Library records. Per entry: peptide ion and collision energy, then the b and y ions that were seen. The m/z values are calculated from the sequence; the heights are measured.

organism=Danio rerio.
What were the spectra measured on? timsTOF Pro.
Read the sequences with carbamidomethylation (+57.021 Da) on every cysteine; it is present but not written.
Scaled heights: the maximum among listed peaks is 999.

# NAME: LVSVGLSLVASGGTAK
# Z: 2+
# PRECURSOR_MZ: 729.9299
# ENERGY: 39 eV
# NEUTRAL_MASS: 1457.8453
213.160 (333) b2
218.150 (101) y2
300.192 (999) b3
319.198 (464) y3
376.219 (424) y4
399.260 (535) b4
433.241 (797) y5
456.282 (262) b5
520.273 (232) y6
569.366 (424) b6
591.310 (525) y7
656.398 (343) b7
690.378 (252) y8
769.482 (545) b8
803.462 (222) y9
890.494 (373) y10
939.587 (111) b10
1003.578 (182) y11
1026.619 (262) b11
1060.600 (232) y12
1246.700 (242) y14
//

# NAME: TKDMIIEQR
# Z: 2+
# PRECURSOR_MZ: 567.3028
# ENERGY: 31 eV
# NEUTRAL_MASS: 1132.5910
303.178 (270) y2
345.177 (459) b3
432.220 (74) y3
476.217 (393) b4
545.304 (999) y4
589.301 (270) b5
658.388 (549) y5
789.429 (442) y6
904.456 (729) y7
//

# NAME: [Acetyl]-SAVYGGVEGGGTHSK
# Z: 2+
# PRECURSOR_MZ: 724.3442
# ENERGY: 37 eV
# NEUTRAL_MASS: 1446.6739
234.145 (92) y2
300.155 (999) b3
371.204 (429) y3
463.219 (257) b4
472.251 (178) y4
520.240 (196) b5
529.273 (221) y5
577.262 (552) b6
586.294 (368) y6
643.316 (674) y7
676.330 (227) b7
772.358 (460) y8
871.427 (202) y9
928.448 (656) y10
985.470 (797) y11
1148.533 (441) y12
1247.601 (190) y13
//

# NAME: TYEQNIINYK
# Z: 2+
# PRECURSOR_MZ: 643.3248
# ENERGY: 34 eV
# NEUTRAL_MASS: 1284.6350
265.118 (278) b2
310.176 (347) y2
394.161 (305) b3
424.219 (916) y3
522.219 (208) b4
537.303 (791) y4
636.262 (90) b5
650.387 (458) y5
749.346 (465) b6
764.430 (999) y6
862.430 (62) b7
892.489 (354) y7
976.473 (69) b8
1021.531 (618) y8
1184.595 (146) y9
//

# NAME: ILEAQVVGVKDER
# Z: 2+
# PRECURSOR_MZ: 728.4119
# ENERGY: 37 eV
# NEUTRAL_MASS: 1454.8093
227.175 (159) b2
304.162 (999) y2
356.218 (66) b3
419.188 (126) y3
427.255 (299) b4
547.283 (69) y4
555.314 (275) b5
646.352 (159) y5
654.382 (161) b6
703.373 (682) y6
753.451 (191) b7
802.442 (924) y7
810.472 (60) b8
901.510 (236) y8
909.540 (81) b9
1029.569 (147) y9
1100.606 (138) y10
1152.662 (45) b11
1229.648 (120) y11
1342.733 (60) y12
//

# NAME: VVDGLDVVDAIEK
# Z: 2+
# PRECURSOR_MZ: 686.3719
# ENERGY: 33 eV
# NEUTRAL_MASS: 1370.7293
314.171 (666) b3
460.277 (703) y4
484.277 (500) b5
575.304 (166) y5
599.304 (537) b6
674.372 (166) y6
698.372 (407) b7
773.440 (999) y7
888.467 (647) y8
912.467 (462) b9
983.504 (444) b10
1001.551 (185) y9
1058.573 (740) y10
1173.600 (444) y11
//

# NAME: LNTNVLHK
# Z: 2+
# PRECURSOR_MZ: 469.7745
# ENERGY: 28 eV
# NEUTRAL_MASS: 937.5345
228.134 (211) b2
284.172 (999) y2
329.182 (148) b3
397.256 (436) y3
443.225 (443) b4
496.324 (506) y4
542.293 (584) b5
610.367 (492) y5
655.377 (190) b6
711.415 (661) y6
825.458 (478) y7
//

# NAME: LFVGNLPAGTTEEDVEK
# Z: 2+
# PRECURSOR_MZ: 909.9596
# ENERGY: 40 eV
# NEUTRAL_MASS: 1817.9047
261.160 (999) b2
276.155 (269) y2
360.228 (442) b3
375.224 (519) y3
417.250 (845) b4
531.293 (864) b5
619.293 (461) y5
644.377 (730) b6
748.336 (211) y6
849.384 (423) y7
1007.453 (403) y9
1078.490 (173) y10
1175.543 (173) y11
1288.627 (192) y12
1459.691 (192) y14
//